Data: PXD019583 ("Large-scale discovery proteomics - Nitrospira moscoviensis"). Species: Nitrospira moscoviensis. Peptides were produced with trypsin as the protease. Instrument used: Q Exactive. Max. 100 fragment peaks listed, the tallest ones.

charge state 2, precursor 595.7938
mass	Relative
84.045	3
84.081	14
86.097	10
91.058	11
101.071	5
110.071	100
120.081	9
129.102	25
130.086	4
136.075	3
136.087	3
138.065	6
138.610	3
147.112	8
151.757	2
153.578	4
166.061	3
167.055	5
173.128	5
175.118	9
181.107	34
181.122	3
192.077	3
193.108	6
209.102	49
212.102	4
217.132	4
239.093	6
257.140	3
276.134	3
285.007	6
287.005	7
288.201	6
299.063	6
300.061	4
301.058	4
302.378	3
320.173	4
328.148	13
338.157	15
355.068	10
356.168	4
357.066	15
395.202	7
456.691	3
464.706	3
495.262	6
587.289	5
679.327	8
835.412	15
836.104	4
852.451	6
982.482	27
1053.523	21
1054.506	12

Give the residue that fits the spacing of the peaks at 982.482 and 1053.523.
The two peaks differ by 71.041; this matches alanine (A), residue mass 71.037.

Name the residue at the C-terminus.
Arginine, symbol R.

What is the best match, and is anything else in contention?
HAFGVFHGYR (confidence 0.99)

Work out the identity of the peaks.
175.118 (y1) | 395.202 (y3) | 679.327 (y5) | 835.412 (y7) | 982.482 (y8) | 1053.523 (y9) | 209.102 (b2) | 356.168 (b3) | 338.157 (b3-H2O) | 181.107 (a2) | 276.134 (internal AFG) | 110.071 (H immonium) | 120.081 (F immonium) | 136.075 (Y immonium)

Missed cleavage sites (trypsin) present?
No missed sites.

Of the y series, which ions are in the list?
y1, y3, y5, y7, y8 and y9.